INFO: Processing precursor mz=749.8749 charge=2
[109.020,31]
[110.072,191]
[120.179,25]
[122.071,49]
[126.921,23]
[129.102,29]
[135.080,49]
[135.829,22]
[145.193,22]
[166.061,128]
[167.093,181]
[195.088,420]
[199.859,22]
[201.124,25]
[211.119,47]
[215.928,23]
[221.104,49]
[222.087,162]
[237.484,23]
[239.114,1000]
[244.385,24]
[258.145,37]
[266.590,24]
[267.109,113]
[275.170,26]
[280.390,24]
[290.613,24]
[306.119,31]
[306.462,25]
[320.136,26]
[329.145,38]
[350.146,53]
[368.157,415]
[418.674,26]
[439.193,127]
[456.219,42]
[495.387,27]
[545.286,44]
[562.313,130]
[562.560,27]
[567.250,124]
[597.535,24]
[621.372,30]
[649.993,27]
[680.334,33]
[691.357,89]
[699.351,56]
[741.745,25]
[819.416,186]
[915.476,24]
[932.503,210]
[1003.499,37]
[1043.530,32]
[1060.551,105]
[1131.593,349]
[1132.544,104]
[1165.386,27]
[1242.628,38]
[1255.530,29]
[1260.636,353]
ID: THEAQIQEMRQK
Reliability: confident
Formula: C61H103N21O21S
Calculated monoisotopic mass: 1497.7358 Da
Mass error: -0.4 ppm
Bond coverage: 9 of 11
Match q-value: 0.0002
Measured neutral mass: 1497.735 Da
Fragment matches: {"b2": 239.114, "b3": 368.157, "y10": 1260.636, "y9": 1131.593, "y7": 932.503, "imm. H": 110.072, "y6": 819.416, "y4": 562.313, "b4": 439.193, "b5": 567.250, "internal HE": 267.109, "y8": 1060.551, "y5": 691.357, "y11(2+)": 699.351, "b3-H2O": 350.146, "b2-H2O": 221.104, "a2": 211.119, "y4-NH3": 545.286, "y10-H2O": 1242.628, "internal EAQ": 329.145, "y2-NH3": 258.145, "b6": 680.334, "y8-NH3": 1043.530, "y1-H2O": 129.102, "y2": 275.170, "y7-NH3": 915.476}

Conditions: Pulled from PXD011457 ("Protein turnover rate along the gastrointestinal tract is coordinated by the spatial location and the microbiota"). Sampled organism(s): Mus musculus. Sample details: fraction: SAX fraction pH 11. Digest: trypsin. For these spectra the fragmentation method was HCD.